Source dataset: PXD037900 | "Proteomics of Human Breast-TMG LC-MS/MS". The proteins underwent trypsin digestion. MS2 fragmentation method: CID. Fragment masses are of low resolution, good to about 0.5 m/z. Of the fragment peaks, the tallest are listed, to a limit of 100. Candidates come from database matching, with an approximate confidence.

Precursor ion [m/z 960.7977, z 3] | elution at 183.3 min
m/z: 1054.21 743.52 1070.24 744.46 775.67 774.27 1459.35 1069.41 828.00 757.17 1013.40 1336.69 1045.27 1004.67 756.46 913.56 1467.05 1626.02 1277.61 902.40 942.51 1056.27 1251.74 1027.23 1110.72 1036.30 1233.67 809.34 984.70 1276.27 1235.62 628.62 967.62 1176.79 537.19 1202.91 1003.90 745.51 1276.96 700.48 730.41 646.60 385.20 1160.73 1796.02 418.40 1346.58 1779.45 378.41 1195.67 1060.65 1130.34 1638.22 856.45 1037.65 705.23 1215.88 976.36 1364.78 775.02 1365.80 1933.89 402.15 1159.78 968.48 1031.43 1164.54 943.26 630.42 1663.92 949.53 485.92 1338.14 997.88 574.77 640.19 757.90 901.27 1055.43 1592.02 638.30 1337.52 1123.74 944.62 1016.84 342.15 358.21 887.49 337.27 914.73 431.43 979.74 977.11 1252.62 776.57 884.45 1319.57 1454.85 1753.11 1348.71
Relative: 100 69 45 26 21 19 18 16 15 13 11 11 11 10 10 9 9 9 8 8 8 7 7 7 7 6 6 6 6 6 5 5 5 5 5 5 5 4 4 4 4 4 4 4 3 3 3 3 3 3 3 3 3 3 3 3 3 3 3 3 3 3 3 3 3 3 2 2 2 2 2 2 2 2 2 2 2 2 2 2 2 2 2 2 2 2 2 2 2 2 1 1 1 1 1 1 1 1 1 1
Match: GFTGLQGLP[Oxidation]GPP[Oxidation]GP[Oxidation]NGEQGSAGIP[Oxidation]GPFGPR (20%); else GFTGLQGLP[Oxidation]GP[Oxidation]P[Oxidation]GPNGEQGSAGIP[Oxidation]GPFGPR (15%)
Annotated peaks, taking the likeliest candidate: 630.42 y6 | 743.52 y7 | 744.46 y7 M+1 | 756.46 b8-H2O | 774.27 b8 | 856.45 y8 | 887.49 b9 | 913.56 y9 | 914.73 y9 M+1 | 967.62 y10-NH3 | 968.48 y10-NH3 M+1 | 1013.40 b22++ | 1045.27 y22-H2O++ | 1054.21 y22++ | 1060.65 b23-H2O++ | 1069.41 b23++